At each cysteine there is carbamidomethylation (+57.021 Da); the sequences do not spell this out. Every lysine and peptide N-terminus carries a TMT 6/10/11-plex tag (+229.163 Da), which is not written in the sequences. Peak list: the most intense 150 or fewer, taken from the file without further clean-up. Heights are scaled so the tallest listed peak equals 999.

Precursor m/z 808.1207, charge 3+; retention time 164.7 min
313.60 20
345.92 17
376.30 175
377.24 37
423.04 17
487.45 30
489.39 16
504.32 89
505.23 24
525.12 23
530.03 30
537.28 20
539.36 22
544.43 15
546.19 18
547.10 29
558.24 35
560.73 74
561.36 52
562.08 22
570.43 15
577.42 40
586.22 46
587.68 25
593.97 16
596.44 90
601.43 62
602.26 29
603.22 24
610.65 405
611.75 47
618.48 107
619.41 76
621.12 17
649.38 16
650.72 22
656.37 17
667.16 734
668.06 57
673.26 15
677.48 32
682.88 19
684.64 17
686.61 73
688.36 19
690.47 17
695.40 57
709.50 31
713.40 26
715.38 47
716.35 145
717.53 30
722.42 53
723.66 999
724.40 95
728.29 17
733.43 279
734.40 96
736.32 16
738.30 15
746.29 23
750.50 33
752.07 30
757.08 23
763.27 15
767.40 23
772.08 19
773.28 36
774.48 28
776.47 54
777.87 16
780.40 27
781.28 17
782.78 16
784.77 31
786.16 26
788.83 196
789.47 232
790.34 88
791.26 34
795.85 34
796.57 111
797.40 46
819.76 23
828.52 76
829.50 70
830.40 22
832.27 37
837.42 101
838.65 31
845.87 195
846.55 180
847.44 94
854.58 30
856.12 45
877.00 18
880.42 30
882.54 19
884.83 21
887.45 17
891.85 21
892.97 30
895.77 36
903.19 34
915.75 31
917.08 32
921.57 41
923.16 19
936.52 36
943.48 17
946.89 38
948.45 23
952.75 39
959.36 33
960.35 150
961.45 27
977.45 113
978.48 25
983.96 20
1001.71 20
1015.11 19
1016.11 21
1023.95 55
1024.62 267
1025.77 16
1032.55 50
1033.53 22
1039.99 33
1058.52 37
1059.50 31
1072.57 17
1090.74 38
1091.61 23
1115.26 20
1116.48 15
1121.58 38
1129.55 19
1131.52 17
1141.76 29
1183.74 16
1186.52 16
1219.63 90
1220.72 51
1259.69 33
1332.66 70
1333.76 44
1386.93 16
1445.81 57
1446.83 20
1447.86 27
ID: IAEFFPDAVLIMLDNQK (confidence 99%)
Precursor mass error: +0.8 ppm | Explained intensity: 52% | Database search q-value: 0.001 | Source protein: ER membrane protein complex subunit 9 (EMC9, Q9Y3B6) | Organism: Homo sapiens | Stretches of unproven order: I1-F5, P6-V9
Marked peaks:
- 376.30: y_1
- 377.24: y_1 isotope
- 504.32: y_2
- 505.23: y_2 isotope
- 610.65: b_9++
- 618.48: y_3
- 667.16: b_10++
- 715.38: y_4-H2O
- 716.35: y_4-NH3
- 717.53: y_4-NH3 isotope
- 723.66: b_11++
- 733.43: y_4
- 734.40: y_4 isotope
- 788.83: b_12++
- 828.52: y_5-H2O
- 837.42: b_5
- 845.87: b_13++
- 846.55: y_5
- 847.44: y_5 isotope
- 960.35: b_15++
- 977.45: y_6
- 978.48: y_6 isotope
- 1219.63: b_9
- 1220.72: b_9 isotope
- 1332.66: b_10
- 1333.76: b_10 isotope
- 1445.81: b_11
- 1446.83: b_11 isotope

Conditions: Biological source: Homo sapiens. Conditions of this sample: fraction: 5. Enzyme used for proteolysis: trypsin. Mass spectrometer: Orbitrap Fusion Lumos. Fragmentation method: CID. MS2 resolution: low (0.5 m/z tolerance).